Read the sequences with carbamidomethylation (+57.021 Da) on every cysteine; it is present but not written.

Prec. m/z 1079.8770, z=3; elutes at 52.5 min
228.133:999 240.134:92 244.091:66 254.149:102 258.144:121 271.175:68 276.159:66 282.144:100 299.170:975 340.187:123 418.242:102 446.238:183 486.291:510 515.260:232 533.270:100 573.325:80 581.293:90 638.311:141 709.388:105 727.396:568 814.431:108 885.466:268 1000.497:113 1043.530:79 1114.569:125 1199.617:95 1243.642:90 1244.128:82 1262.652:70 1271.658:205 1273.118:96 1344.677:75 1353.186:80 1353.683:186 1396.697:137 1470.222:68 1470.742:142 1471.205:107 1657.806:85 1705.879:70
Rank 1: unassigned

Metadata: Conditions of this sample: genotype: wild type. enzyme=trypsin. These are HCD spectra.